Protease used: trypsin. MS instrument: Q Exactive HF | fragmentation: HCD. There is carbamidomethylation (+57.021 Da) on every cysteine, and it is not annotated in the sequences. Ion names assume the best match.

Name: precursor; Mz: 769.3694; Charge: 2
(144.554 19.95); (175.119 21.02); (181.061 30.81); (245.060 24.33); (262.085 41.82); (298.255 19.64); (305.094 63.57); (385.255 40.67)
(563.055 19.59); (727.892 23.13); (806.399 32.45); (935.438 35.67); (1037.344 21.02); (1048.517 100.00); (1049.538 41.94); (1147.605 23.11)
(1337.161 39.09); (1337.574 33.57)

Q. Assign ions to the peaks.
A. 175.12: y1, 385.26: y3, 806.40: y6, 935.44: y7, 1048.52: y8, 1147.61: y9, 262.09: b2, 245.06: b2-NH3

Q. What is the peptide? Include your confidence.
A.
1. NM[+15.9949]EVLEEYEPLR - 0.99

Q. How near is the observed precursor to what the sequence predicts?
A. Calc. m/z 769.3638, error +7.3 ppm.

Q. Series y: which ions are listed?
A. y1, y3, y6, y7, y8 and y9.

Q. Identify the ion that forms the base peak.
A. m/z 1048.517 corresponds to y8, i.e. the last 8 residues (LEEYEPLR), charge 1+.

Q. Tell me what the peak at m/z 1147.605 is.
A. Identity of m/z 1147.605: y9 - the last 9 residues (VLEEYEPLR), charge 1+.